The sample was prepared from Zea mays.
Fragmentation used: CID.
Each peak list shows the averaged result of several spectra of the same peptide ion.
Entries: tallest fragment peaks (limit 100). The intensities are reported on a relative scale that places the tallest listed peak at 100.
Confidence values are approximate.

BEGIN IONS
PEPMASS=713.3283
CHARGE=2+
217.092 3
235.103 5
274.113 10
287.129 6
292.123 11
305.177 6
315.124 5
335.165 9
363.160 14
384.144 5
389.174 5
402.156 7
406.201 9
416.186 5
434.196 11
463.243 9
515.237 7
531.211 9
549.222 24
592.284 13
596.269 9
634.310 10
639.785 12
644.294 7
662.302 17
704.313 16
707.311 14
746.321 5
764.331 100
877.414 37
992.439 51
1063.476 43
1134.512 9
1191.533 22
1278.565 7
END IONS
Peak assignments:
mz,ion
305.177,y3
463.243,y5
592.284,y6
707.311,y7
764.331,y8
877.414,y9
992.439,y10
1063.476,y11
1134.512,y12
1191.533,y13
596.269,y13(2+)
1278.565,y14
639.785,y14(2+)
235.103,b2
292.123,b3
363.160,b4
434.196,b5
549.222,b6
662.302,b7
746.321,y8-H2O
217.092,b2-H2O
274.113,b3-H2O
416.186,b5-H2O
531.211,b6-H2O
644.294,b7-H2O
335.165,a4
406.201,a5
634.310,a7
704.313,p-H2O(2+)
287.129,int SGAA
315.124,int GAAD
Likeliest peptide: FSGAADIGDEGTTGK
Assignment confidence: near certain
Explained intensity: 96%
Cleavages seen: 11 of 14
Order not shown by the fragments: G11-T12, T13-K15